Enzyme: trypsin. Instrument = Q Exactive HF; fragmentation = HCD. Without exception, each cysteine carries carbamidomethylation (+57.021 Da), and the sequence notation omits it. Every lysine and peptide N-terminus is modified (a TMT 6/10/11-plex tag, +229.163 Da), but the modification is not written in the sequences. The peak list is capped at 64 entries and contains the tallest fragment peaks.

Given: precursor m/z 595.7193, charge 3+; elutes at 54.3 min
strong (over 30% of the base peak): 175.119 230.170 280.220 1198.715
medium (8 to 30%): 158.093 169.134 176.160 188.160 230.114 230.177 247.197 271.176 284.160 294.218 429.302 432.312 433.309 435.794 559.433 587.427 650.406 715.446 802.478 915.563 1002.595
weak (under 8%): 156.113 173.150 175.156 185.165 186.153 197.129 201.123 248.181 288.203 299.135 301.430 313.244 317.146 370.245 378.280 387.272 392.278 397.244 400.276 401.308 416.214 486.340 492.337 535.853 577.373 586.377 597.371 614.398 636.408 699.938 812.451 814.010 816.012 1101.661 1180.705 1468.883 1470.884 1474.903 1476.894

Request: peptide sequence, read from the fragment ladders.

From precursor m/z 595.7193 and charge 3+, the neutral mass comes to 1784.136 Da.

y-ion series, C-terminus onward, starting at 19.018 (water plus a proton):
y1 175.119: +156.101 = R
y2 288.203: +113.084 = L/I
y3 387.272: +99.069 = V
y4 486.340: +99.068 = V
y5 614.398: +128.058 = Q
y6 715.446: +101.048 = T
y7 802.478: +87.032 = S
y8 915.563: +113.085 = L/I
y9 1002.595: +87.032 = S
y10 1101.661: +99.066 = V
y11 1198.715: +97.054 = P
Remaining mass between the last y ion and MH+: 586.43 = K(+229.16) with the terminal +229.16

Peptide: KPVSLSTQVVLR | calculated mass: 1784.129 Da. Telling L from I takes more than these masses.

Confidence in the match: 99%
Peak assignments: y(1)-NH3 at 158.093 | int. PV-CO at 169.134 | y(1) at 175.119 | int. PV at 197.129 | int. SL at 201.123 | int. TQ at 230.114 | tag ion at 230.170 | y(2)-NH3 at 271.176 | int. PVS at 284.160 | y(2) at 288.203 | b(1)++ at 294.218 | int. STQ-H2O at 299.135 | int. STQ at 317.146 | y(3)-NH3 at 370.245 | y(3) at 387.272 | b(3)++ at 392.278 | int. PVSL at 397.244 | int. STQV at 416.214 | b(4)++ at 435.794 | y(4) at 486.340 | b(5)++ at 492.337 | b(6)++ at 535.853 | a(1) at 559.433 | b(7)-H2O++ at 577.373 | b(7)++ at 586.377 | b(1) at 587.427 | y(5)-NH3 at 597.371 | y(5) at 614.398 | b(8)++ at 650.406 | b(9)++ at 699.938 | y(6) at 715.446 | y(7) at 802.478 | y(8) at 915.563 | y(9) at 1002.595 | y(10) at 1101.661 | y(11)-H2O at 1180.705 | y(11) at 1198.715